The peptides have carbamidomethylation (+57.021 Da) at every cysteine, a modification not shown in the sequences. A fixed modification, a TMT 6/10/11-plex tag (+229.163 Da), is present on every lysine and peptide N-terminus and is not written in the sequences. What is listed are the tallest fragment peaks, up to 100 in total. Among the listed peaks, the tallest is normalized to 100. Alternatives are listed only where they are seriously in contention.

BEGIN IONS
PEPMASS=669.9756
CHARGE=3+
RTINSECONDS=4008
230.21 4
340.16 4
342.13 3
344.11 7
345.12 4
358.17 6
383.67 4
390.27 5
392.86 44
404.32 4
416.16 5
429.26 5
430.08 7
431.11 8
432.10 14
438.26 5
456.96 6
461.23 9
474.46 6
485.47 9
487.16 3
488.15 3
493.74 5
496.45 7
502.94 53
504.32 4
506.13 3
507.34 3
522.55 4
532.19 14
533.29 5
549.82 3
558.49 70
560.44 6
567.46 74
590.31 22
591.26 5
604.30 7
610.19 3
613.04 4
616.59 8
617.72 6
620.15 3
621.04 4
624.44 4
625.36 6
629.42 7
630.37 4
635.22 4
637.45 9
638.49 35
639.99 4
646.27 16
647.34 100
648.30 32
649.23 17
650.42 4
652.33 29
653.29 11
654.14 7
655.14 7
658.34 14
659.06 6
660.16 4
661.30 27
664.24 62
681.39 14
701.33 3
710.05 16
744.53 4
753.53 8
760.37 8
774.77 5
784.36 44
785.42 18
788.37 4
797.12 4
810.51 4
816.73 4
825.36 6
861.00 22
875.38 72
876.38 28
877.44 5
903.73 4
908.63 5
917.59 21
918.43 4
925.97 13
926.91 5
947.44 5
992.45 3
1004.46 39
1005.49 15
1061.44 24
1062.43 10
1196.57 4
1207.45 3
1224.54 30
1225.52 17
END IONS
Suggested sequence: CAANNDEGYHGSSGALR (0.99)
Molecular formula: C78[13C]4H127N26[15N]O30S
Monoisotopic mass: 2006.9067 Da
Share of listed intensity explained: 66%
Bond coverage: 16 of 16
Measured neutral mass: 2006.905 Da
Order taken from the database: none
Marked peaks: 647.34 [y(7)]; 567.46 [y(11)++]; 875.38 [b(6)]; 558.49 [y(11)-H2O++]; 664.24 [parent-H2O+++]; 502.94 [y(10)++]; 784.36 [y(8)]; 392.86 [y(8)++]; 1004.46 [y(10) or b(7)]; 648.30 [y(7) isotope]; 1224.54 [b(9)]; 876.38 [b(6) isotope]; 1061.44 [b(8)]; 590.31 [y(6)]; 861.00 [b(15)++]; 917.59 [b(16)++]; 785.42 [y(8) isotope]; 1225.52 [b(9) isotope]; 710.05 [b(11)++]; 646.27 [b(4)]; 532.19 [b(3)]; 681.39 [b(10)++]; 1062.43 [b(8) isotope]; 461.23 [b(2)]; 753.53 [b(12)++]; 760.37 [b(5)]; 825.36 [b(14)++]; 416.16 [y(4)]; 390.27 [b(1)]; 533.29 [b(3) isotope]; 591.26 [y(6) isotope]; 947.44 [y(9)]; 504.32 [a(3)]

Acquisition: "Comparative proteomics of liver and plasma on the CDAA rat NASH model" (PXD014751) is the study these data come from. Species of origin: Rattus norvegicus. Recorded for this sample: strain: Han Wistar (RjHan:WI); time: 12 weeks on diet; diet: CDAA and CSAA animals mixed in one TMT plex. Proteolysis was carried out with trypsin. Fragmentation was carried out by CID, with Orbitrap Fusion Lumos as the instrument. Low-resolution MS/MS; allow 0.5 m/z on fragment masses.